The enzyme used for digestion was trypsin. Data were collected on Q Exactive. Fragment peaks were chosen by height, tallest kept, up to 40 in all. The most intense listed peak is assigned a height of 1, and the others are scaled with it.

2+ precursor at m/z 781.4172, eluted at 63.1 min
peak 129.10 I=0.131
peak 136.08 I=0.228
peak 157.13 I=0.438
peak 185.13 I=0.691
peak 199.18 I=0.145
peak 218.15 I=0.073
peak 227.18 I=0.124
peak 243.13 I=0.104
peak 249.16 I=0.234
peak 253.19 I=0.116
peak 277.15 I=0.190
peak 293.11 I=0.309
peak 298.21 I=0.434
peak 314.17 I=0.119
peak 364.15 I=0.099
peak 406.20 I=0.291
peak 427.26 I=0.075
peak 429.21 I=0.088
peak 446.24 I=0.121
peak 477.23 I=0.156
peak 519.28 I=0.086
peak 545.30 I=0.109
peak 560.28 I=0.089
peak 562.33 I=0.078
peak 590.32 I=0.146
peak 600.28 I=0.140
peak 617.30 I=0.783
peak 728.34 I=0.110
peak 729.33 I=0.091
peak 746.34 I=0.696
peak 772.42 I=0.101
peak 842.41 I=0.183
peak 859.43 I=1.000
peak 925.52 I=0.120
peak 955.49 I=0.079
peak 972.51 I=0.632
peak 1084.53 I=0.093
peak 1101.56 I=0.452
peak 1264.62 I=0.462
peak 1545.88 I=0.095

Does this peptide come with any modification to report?
The answer is no.

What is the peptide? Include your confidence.
ALLYEILEGNNNAK
Match probability: 0.99
Alternatives: none

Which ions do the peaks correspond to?
218.15 -> y2; 446.24 -> y4; 560.28 -> y5; 617.30 -> y6; 746.34 -> y7; 859.43 -> y8; 972.51 -> y9; 1101.56 -> y10; 1264.62 -> y11; 185.13 -> b2; 298.21 -> b3; 590.32 -> b5; 129.10 -> y1-H2O; 429.21 -> y4-NH3; 600.28 -> y6-NH3; 728.34 -> y7-H2O; 729.33 -> y7-NH3; 842.41 -> y8-NH3; 955.49 -> y9-NH3; 1084.53 -> y10-NH3; 157.13 -> a2; 562.33 -> a5; 199.18 -> int LL-CO; 227.18 -> int LL; 243.13 -> int EI; 249.16 -> int LY-CO; 277.15 -> int LY; 293.11 -> int YE; 406.20 -> int LYE; 519.28 -> int LLYE; 136.08 -> imm(Y)

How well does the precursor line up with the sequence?
Theoretical m/z 781.4147; mass error +3.2 ppm.

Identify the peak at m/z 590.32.
It is b5 at m/z 590.32: the first 5 residues (ALLYE), charge 1+.

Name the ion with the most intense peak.
Ion: y8. m/z: 859.43. Corresponds to the last 8 residues (LEGNNNAK), charge 1+.

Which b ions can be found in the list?
b2, b3 and b5.